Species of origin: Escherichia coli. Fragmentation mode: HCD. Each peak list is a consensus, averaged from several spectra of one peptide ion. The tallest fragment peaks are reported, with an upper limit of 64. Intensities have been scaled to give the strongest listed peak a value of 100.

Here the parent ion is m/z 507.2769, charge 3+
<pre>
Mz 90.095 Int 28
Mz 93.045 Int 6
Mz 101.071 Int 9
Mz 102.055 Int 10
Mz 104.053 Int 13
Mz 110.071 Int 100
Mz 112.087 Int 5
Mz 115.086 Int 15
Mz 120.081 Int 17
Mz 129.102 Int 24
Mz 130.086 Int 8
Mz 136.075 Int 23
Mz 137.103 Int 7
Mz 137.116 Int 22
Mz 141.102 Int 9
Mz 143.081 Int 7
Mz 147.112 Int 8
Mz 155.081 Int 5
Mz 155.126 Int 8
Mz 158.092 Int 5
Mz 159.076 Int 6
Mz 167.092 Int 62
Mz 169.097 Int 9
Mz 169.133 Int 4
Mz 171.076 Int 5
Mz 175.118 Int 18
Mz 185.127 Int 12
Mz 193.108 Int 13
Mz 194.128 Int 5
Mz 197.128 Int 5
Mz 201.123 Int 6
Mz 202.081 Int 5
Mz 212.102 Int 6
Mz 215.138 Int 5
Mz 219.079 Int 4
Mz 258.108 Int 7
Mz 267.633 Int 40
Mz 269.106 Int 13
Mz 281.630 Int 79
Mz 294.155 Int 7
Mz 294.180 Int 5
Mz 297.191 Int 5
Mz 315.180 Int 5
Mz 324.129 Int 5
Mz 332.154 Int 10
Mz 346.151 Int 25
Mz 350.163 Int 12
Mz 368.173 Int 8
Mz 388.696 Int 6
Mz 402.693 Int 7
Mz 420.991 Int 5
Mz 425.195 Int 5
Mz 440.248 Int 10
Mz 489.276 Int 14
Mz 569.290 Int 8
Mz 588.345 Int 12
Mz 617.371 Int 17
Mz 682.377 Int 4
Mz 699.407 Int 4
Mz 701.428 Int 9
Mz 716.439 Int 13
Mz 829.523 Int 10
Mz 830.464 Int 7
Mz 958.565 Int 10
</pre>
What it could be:
- HMVH(cam)ELVSNLRK (confidence 0.95)
Modifications: carbamidomethylation on H4
Intensity explained: 43%
Cleavages seen: 7 of 11
Protein: Triosephosphate isomerase (tpiA, P0A858)
Position in protein: 17-28
Organism: Escherichia coli
Residues the ladder does not order: H1-M2, S8-R11
Marked peaks:
y1 147.112
y5 617.371
y6 716.439
y7 829.523
y8 958.565
b2 269.106
b3 368.173
b4 2+ 281.630
b5 2+ 346.151
b6 2+ 402.693
y1-H2O 129.102
y1-NH3 130.086
y6-NH3 699.407
b3-H2O 350.163
MVH(cam) internal 425.195
imm(E) 102.055
imm(M) 104.053
imm(H) 110.071
imm(R-NH3) 112.087